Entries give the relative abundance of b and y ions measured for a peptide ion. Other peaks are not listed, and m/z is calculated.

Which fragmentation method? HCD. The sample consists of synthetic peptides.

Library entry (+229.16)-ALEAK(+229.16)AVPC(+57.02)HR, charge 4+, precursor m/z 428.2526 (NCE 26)
175.119 <500> y1
285.134 <2000> y4(2+)
301.207 <100> b1
312.178 <300> y2
414.291 <500> b2
472.209 <700> y3
486.318 <6699> b5(2+)
521.837 <10000> b6(2+)
543.334 <1100> b3
548.816 <200> y7(2+)
569.261 <8198> y4
571.371 <2200> b7(2+)
584.335 <100> y8(2+)
668.330 <200> y5
739.367 <200> y6

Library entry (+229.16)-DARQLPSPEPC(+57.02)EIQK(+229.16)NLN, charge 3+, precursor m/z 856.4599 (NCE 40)
133.061 <860> y1
286.671 <5483> b3(2+)
345.197 <9355> b1
350.701 <5054> b4(2+)
407.243 <4409> b5(2+)
416.234 <1720> b2
455.769 <2043> b6(2+)
499.285 <4517> b7(2+)
547.811 <1936> b8(2+)
572.335 <3655> b3
612.333 <10000> b9(2+)
660.859 <1613> b10(2+)
717.446 <3547> y4
740.874 <2581> b11(2+)
805.396 <3765> b12(2+)
813.478 <2688> b5
845.504 <2903> y5
861.938 <968> b13(2+)
925.967 <645> b14(2+)
958.588 <1720> y6
997.563 <1936> b7
1087.631 <968> y7
1223.658 <2473> b9
1247.661 <645> y8
1344.714 <1398> y9
1609.784 <538> b12

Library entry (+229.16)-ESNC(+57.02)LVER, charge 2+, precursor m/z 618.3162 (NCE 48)
175.119 <10000> y1
304.162 <1100> y2
359.213 <3101> b1
403.230 <700> y3
446.245 <1899> b2
516.314 <700> y4
560.288 <5400> b3
676.345 <500> y5
720.318 <5298> b4
790.388 <300> y6
833.402 <1300> b5
877.420 <1300> y7
932.471 <200> b6

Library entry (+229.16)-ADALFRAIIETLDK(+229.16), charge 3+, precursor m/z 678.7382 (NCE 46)
301.207 <1200> b1
376.276 <10000> y1
416.234 <5000> b2
452.266 <1500> b6(2+)
474.284 <200> y6(2+)
487.271 <3000> b3
487.785 <600> b7(2+)
491.303 <1899> y2
530.826 <300> y7(2+)
544.327 <500> b8(2+)
600.355 <4199> b4
600.869 <200> b9(2+)
604.387 <900> y3
665.390 <500> b10(2+)
705.434 <1100> y4
715.914 <300> b11(2+)
747.424 <1100> b5
809.990 <500> y12(2+)
829.969 <500> b13(2+)
834.477 <700> y5
903.525 <700> b6
947.561 <400> y6
1060.645 <200> y7
1131.682 <200> y8
1200.730 <200> b9

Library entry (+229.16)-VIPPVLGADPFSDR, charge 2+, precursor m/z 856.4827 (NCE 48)
175.119 <4900> y1
290.146 <400> y2
329.239 <10000> b1
377.178 <500> y3
442.323 <2000> b2
524.246 <200> y4
621.299 <5801> y5
735.497 <100> b5
864.385 <100> y8

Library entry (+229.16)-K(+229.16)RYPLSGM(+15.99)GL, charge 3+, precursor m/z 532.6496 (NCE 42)
132.102 <4800> y1
189.123 <4099> y2
294.218 <300> b1(2+)
336.159 <300> y3
372.268 <1400> b2(2+)
453.800 <700> b3(2+)
502.326 <500> b4(2+)
558.868 <1500> b5(2+)
602.384 <3401> b6(2+)
630.895 <10000> b7(2+)
704.413 <500> b8(2+)
732.924 <200> b9(2+)
743.529 <100> b2